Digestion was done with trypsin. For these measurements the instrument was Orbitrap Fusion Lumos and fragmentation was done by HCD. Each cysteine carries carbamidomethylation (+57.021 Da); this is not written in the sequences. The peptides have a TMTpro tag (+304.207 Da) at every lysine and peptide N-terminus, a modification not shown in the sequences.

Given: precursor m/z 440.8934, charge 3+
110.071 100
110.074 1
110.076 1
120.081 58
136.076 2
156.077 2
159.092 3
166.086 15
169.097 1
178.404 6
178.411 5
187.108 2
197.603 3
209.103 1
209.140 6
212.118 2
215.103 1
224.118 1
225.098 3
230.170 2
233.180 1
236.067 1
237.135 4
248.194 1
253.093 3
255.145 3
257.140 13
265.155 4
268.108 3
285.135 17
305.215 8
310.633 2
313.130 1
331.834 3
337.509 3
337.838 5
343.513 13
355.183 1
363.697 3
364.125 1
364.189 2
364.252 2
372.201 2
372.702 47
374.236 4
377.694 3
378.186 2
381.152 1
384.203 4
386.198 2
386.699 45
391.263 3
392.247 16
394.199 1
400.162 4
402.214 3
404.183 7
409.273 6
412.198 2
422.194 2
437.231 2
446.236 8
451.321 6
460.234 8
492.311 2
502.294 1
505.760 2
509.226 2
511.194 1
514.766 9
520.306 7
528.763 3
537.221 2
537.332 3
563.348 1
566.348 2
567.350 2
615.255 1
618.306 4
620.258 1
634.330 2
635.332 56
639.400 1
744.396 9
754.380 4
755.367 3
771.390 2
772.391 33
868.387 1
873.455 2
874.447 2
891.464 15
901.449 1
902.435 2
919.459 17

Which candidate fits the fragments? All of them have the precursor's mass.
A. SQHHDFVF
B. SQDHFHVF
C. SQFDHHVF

Chosen: B (SQDHFHVF).

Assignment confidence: 99%
Matched peaks:
* 110.071 = imm. H
* 120.081 = imm. F
* 166.086 = y1
* 209.140 = int(HV-CO)
* 225.098 = int(DH-CO)
* 237.135 = int(HV)
* 253.093 = int(DH)
* 257.140 = int(HF-CO)
* 265.155 = y2
* 285.135 = int(HF)
* 305.215 = cleaved tag
* 364.252 = a1
* 377.694 = b4-H2O²⁺
* 378.186 = b4-NH3²⁺
* 381.152 = int(QDH)
* 384.203 = y3-H2O
* 386.699 = b4²⁺
* 392.247 = b1
* 400.162 = int(DHF)
* 402.214 = y3
* 422.194 = int(HFH)
* 460.234 = b5²⁺
* 492.311 = a2
* 502.294 = b2-H2O
* 520.306 = b2
* 528.763 = b6²⁺
* 537.221 = int(DHFH)
* 618.306 = b3-NH3
* 635.332 = b3
* 744.396 = a4
* 754.380 = b4-H2O
* 755.367 = b4-NH3
* 772.391 = b4
* 891.464 = a5
* 901.449 = b5-H2O
* 902.435 = b5-NH3
* 919.459 = b5